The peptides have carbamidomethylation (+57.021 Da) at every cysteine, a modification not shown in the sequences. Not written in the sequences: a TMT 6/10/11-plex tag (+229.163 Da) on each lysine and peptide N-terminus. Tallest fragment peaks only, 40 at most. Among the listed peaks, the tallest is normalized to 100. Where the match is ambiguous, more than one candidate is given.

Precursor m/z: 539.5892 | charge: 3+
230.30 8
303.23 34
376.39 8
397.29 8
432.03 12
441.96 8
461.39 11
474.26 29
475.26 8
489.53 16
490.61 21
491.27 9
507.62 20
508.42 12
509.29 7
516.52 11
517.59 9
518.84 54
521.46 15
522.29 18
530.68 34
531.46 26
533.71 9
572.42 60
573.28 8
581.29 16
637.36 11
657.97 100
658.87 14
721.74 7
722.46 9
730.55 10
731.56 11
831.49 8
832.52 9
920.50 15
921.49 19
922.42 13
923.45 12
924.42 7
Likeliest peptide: DEYRQDYDAGR (99%)
Modifications: only the fixed ones | Chemical formula: C65[13C]4H102N19[15N]O25 | Error: +1.7 ppm | Explained intensity: 56% | Bond coverage: 7 of 10 | Species: Homo sapiens | Order taken from the database: D1-E2, Y7-D8, A9-G10
Marked peaks: y3 = 303.23, y5 = 581.29, y8^2 = 490.61, y9^2 = 572.42, b2 = 474.26, b3 = 637.36, b4^2 = 397.29, b5 = 921.49, b5^2 = 461.39, b6^2 = 518.84, b8^2 = 657.97, b10^2 = 721.74, prec-H2O^3 = 533.71, b2 M+1 = 475.26, b5 M+1 = 922.42

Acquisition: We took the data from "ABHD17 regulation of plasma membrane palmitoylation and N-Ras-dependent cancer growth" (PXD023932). Source organism: Homo sapiens. The protease here was trypsin. The experiment used CID for fragmentation. Fragment m/z values are accurate only to about 0.5.